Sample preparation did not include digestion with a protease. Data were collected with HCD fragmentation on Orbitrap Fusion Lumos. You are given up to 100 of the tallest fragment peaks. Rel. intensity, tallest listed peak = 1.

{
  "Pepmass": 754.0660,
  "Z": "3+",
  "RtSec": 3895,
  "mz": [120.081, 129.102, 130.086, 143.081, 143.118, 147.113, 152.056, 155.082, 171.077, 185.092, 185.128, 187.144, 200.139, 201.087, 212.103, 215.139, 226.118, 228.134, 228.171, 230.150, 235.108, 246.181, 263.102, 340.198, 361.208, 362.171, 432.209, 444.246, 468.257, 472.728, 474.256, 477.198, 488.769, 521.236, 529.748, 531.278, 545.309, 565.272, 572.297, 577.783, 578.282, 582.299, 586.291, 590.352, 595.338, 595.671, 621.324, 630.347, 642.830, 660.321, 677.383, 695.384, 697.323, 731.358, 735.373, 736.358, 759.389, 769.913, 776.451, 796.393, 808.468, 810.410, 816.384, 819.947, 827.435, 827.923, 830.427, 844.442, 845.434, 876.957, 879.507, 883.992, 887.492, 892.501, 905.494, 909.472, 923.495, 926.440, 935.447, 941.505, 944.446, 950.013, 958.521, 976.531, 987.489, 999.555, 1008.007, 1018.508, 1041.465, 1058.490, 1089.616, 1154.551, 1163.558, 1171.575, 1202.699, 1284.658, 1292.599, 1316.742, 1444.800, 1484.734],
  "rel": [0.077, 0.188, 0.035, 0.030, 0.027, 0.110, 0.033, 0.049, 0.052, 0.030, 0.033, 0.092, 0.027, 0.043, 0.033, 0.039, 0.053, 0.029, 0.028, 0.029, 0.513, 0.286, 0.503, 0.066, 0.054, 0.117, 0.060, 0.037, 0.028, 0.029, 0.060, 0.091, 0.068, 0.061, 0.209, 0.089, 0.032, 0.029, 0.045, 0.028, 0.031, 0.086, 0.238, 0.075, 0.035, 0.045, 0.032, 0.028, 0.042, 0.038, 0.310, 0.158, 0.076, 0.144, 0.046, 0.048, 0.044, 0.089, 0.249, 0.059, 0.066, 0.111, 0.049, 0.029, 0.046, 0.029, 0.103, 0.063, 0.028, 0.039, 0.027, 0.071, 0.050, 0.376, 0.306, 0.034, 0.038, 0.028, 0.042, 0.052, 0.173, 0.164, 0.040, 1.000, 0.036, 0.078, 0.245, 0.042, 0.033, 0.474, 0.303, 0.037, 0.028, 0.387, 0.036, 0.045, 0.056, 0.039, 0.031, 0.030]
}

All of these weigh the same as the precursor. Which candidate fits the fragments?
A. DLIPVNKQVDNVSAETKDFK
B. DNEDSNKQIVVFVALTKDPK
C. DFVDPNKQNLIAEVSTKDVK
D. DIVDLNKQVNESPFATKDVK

It's C: DFVDPNKQNLIAEVSTKDVK.

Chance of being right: 99%
Ions assigned: 120.081 (imm(F)); 129.102 (y1-H2O); 130.086 (y1-NH3); 147.113 (y1); 185.128 (internal IA); 200.139 (internal NL-CO); 201.087 (internal AE); 212.103 (internal PN); 228.134 (internal NL); 228.171 (y2-H2O); 230.150 (internal TK); 235.108 (a2); 246.181 (y2); 263.102 (b2); 340.198 (internal PNK); 361.208 (y3); 362.171 (b3); 432.209 (internal STKD); 444.246 (y8-H2O^2); 468.257 (internal PNKQ); 472.728 (b8^2); 477.198 (b4); 488.769 (y9^2); 521.236 (b9-NH3^2); 529.748 (b9^2); 545.309 (y10^2); 577.783 (b10-NH3^2); 578.282 (b10-NH3^2 13C); 582.299 (internal PNKQN); 586.291 (b10^2); 590.352 (y5); 642.830 (b11^2); 677.383 (y6); 695.384 (internal PNKQNL); 776.451 (y7); 816.384 (b7); 883.992 (y16-NH3^2); 892.501 (y16^2); 905.494 (y8); 926.440 (b8-H2O); 944.446 (b8); 950.013 (y17^2); 958.521 (y9-H2O); 976.531 (y9); 999.555 (y18^2); 1008.007 (b18^2); 1041.465 (b9-NH3); 1058.490 (b9); 1089.616 (y10); 1154.551 (b10-NH3); 1171.575 (b10); 1202.699 (y11); 1284.658 (b11); 1316.742 (y12); 1444.800 (y13); 1484.734 (b13)